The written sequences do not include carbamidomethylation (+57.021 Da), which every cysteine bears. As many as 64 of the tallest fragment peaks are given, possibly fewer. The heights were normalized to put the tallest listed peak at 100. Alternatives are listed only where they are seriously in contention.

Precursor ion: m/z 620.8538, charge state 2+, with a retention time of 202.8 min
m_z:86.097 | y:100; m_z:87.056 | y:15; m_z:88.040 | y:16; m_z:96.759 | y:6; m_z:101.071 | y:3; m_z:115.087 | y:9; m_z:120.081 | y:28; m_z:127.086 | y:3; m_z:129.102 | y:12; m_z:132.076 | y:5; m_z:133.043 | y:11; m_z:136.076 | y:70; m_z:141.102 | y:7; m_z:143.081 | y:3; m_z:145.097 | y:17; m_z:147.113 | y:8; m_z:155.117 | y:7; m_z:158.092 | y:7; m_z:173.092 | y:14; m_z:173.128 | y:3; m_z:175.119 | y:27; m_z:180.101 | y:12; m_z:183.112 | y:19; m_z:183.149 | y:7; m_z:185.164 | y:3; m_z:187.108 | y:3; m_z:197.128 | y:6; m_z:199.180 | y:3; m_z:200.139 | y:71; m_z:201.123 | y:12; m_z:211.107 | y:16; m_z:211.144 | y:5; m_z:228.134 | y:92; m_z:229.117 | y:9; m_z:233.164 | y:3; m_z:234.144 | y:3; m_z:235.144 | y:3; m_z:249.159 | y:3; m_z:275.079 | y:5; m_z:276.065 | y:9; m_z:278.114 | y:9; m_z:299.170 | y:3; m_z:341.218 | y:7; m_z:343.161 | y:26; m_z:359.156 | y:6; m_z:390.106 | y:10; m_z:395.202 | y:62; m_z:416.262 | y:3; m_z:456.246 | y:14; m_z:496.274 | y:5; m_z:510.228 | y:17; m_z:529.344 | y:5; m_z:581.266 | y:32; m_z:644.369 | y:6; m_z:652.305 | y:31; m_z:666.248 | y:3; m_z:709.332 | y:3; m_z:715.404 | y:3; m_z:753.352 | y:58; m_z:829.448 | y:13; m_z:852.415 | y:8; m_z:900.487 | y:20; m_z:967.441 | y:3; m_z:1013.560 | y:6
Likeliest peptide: LNIANADLALGR, 0.99
Explained intensity: 41%; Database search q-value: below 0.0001; Precursor neutral mass: 1239.693 Da; Stretches of unproven order: L1-N2, A9-G11
Fragment ions: 86.097: imm L/I, 87.056: imm N, 88.040: imm D, 158.092: y1-NH3, 175.119: y1, 200.139: a2, 211.107: b2-NH3, 228.134: b2, 299.170: int(NIA), 341.218: b3, 416.262: y4, 529.344: y5, 644.369: y6, 715.404: y7, 829.448: y8, 900.487: y9, 1013.560: y10

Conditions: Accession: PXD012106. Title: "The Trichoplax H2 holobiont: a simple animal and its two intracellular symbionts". Taxon: Trichoplax sp. H2. Experimental condition: material: whole animals. The enzyme used for digestion was trypsin. Peptides were fragmented with HCD and the spectra were recorded on Q Exactive.